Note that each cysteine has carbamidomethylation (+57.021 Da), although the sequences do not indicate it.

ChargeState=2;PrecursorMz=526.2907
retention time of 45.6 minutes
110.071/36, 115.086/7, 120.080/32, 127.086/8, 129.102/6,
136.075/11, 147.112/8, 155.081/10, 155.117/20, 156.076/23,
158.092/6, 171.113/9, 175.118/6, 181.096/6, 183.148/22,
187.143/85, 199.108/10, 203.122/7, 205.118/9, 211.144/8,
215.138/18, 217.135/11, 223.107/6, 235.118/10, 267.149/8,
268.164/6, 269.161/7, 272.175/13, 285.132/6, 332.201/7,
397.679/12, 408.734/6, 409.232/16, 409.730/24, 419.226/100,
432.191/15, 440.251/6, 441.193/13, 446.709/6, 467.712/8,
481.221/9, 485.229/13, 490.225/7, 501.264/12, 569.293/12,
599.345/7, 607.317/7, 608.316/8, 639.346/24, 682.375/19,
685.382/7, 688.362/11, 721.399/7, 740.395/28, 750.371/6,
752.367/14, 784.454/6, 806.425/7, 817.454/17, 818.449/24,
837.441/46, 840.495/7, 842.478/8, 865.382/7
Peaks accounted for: y1 +H = 156.076, y2 +L = 269.161, y5 +LQE = 639.346, y6 +T = 740.395, y7 +P = 837.441, y7^2 = 419.226, b2 +TL = 215.138, a2 = 187.143, int. PTLQ = 440.251, int. PTLQE = 569.293, int. PTLQEL = 682.375, Imm-H = 110.071
Candidate: TLPTLQELH
How sure: near certain
Other possibilities: none found
Elemental formula: C47H78N12O15
Theoretical neutral mass: 1050.5710 Da
Cleavages seen: 5 of 8
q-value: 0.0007
From protein: Ribonuclease inhibitor (RNH1, P13489)
Location: 111-119
Specificity: one end was not made by the enzyme

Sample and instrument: The sample originates from Homo sapiens. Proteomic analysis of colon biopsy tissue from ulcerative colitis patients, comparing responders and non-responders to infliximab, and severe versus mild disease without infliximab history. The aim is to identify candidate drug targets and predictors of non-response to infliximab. Biopsy ground in liquid nitrogen, TCA/acetone precipitation, urea solubilisation, reduction/alkylation, trypsin digestion; EASY-nLC 1200 nanoflow LC, Orbitrap Exploris 480, label-free. Recorded for this sample: material: colon biopsy tissue; clinical group: severe ulcerative colitis; treatment: none (no infliximab history). The protease here was trypsin. Instrument: Orbitrap Exploris 480 (fragmentation by HCD).